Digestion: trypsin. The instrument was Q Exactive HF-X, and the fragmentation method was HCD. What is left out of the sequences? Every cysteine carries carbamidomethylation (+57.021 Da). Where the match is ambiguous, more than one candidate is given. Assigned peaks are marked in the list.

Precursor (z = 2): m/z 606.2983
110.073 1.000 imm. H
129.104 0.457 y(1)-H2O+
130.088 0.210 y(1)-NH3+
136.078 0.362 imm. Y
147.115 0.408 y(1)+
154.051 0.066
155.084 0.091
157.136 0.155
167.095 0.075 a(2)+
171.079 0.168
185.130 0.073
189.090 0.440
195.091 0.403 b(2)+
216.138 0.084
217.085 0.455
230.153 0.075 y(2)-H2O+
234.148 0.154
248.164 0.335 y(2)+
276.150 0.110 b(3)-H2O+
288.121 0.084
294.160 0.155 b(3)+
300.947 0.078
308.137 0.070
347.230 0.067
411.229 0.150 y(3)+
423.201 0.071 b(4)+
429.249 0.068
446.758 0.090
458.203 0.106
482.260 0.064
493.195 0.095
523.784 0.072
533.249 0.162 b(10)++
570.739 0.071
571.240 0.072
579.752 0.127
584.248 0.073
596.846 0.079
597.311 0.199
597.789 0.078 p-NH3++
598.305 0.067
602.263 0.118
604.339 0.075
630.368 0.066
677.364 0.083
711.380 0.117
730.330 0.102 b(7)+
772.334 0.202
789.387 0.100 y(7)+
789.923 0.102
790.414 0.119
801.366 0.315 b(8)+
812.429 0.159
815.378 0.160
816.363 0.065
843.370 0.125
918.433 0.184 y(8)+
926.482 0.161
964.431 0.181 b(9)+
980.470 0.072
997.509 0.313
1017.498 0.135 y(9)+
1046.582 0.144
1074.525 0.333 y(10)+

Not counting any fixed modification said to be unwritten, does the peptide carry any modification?
Nope.

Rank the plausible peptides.
HGVEGSYAYTK
Probability: 99%

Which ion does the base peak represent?
The peak at m/z 110.073 is the ion imm. H, which here means the immonium ion of histidine.

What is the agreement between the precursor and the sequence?
The expected m/z is 606.2882, making the error +16.7 ppm.